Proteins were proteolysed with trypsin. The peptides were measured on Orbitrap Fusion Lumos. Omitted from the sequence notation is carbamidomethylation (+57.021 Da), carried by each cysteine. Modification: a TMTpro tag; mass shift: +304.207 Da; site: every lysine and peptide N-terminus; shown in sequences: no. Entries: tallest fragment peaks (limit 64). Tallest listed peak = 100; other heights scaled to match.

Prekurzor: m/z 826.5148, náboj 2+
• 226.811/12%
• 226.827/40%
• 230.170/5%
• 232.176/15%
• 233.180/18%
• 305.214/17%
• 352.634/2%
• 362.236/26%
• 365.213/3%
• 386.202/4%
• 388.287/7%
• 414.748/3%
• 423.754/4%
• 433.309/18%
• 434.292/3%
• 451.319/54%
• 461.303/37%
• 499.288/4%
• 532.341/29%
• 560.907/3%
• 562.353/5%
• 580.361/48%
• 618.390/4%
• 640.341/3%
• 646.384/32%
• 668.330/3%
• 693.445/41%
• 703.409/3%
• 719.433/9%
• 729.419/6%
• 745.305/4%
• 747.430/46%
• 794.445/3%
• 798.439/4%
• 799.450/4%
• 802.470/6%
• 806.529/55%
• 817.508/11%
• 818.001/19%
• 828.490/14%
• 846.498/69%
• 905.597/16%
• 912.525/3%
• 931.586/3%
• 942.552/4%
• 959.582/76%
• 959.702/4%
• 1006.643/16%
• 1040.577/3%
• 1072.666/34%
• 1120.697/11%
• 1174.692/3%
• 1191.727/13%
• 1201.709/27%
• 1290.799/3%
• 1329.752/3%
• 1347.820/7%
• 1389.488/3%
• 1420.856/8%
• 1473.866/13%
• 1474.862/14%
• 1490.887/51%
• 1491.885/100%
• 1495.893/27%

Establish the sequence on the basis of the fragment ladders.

Precursor neutral mass is 1651.015 Da (m/z 826.5148, charge state 2+).

y-ion ladder, read starting at the C-terminus, from H2O plus a proton (19.018):
y1 451.319: +432.301 = K(+304.21)
y2 580.361: +129.042 = E
y3 693.445: +113.084 = L/I
y4 806.529: +113.084 = L/I
y5 905.597: +99.068 = V
y6 1006.643: +101.046 = T
y7 1120.697: +114.054 = N
y8 1191.727: +71.030 = A
y9 1290.799: +99.072 = V
Subtracting the last y ion from MH+: 361.22 = G with the terminal +304.21

Series: b; read from: N-terminus; start: a proton (1.007):
b1 362.236: +361.229 = G with the terminal +304.21
b2 461.303: +99.067 = V
b3 532.341: +71.038 = A
b4 646.384: +114.043 = N
b5 747.430: +101.046 = T
b6 846.498: +99.068 = V
b7 959.582: +113.084 = L/I
b8 1072.666: +113.084 = L/I
b9 1201.709: +129.043 = E
From the end of the b ladder to the whole peptide (MH+, less water): 432.30 = K(+304.21)

So the match is GVANTVLIEK, and its mass works out to 1651.017 Da. Telling L from I takes more than these masses.

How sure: very high, 99%
Identified fragments:
451.319 → y1
580.361 → y2
693.445 → y3
806.529 → y4
905.597 → y5
1006.643 → y6
1120.697 → y7
1191.727 → y8
1290.799 → y9
362.236 → b1
461.303 → b2
532.341 → b3
646.384 → b4
747.430 → b5
846.498 → b6
959.582 → b7
1072.666 → b8
1201.709 → b9
434.292 → y1-NH3
562.353 → y2-H2O
1174.692 → y8-NH3
729.419 → b5-H2O
828.490 → b6-H2O
942.552 → b7-NH3
433.309 → a2
618.390 → a4
719.433 → a5
931.586 → a7
817.508 → precursor-H2O++
818.001 → precursor-NH3++
386.202 → internal-VANT
305.214 → intact tag